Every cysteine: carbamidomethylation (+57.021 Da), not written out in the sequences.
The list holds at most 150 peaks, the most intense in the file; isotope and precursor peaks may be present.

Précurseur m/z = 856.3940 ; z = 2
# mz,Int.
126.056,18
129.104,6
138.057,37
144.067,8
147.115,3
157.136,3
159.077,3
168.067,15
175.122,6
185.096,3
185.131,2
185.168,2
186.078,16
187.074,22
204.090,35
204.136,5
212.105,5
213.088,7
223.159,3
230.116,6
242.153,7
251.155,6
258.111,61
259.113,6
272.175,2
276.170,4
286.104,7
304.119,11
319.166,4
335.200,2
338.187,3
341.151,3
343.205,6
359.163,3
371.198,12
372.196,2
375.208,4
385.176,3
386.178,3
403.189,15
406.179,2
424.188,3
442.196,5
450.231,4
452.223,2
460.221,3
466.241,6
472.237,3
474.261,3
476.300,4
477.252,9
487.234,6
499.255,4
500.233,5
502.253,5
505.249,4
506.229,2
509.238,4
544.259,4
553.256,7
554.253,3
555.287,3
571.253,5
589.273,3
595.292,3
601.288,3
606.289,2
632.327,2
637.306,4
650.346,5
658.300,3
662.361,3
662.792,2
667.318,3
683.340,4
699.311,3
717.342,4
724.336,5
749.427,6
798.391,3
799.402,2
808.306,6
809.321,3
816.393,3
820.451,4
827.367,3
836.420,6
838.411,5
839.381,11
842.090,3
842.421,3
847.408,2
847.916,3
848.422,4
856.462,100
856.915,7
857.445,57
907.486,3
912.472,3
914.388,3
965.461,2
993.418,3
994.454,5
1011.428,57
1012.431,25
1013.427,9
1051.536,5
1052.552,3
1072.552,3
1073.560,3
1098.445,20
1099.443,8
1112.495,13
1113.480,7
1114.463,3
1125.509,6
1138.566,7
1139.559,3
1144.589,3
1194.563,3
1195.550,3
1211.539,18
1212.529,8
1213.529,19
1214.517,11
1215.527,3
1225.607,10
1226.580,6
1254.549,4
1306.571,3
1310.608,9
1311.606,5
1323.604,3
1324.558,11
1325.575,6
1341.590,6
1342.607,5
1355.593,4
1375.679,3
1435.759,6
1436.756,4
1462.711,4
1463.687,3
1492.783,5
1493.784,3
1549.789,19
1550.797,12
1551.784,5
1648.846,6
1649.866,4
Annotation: y1 +K = 147.115; y2 +G = 204.136; y3 +D = 319.166; y4 +F = 466.241; y6 +NS = 667.318; y8 +SC = 914.388; y9 +P = 1011.428; y10 +T = 1112.495; y11 +T = 1213.529; y12 +Q = 1341.590; b2 +DA = 187.074; b3 +A = 258.111; b4 +I = 371.198; b5 +Q = 499.255; y1-18 = 129.104; y7-18 = 809.321; y9-18 = 993.418; y12-17 = 1324.558; y12-17^2 = 662.792; b7-18 = 683.340; a2 = 159.077; a3 = 230.116; b3 M+1 = 259.113; y9 M+1 = 1012.431; y9 M+2 = 1013.427
Call: DAAIQTTPSCNSFDGK
Probability correct: 99%
Mods: only the fixed ones | Monoisotopic mass: 1710.7519 Da | Bonds covered: 12 of 15 | Protein's organism: Homo sapiens

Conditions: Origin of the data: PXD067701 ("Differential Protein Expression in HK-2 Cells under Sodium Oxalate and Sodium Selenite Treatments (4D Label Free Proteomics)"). Species sampled: Homo sapiens. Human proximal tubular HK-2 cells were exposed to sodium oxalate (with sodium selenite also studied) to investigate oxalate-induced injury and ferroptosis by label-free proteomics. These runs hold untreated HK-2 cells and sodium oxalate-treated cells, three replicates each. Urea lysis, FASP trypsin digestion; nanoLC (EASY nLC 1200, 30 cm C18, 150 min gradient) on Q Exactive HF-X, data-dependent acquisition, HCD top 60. Experimental condition: strain: HK-2; material: cells. Enzyme: trypsin. Fragmentation was done with HCD.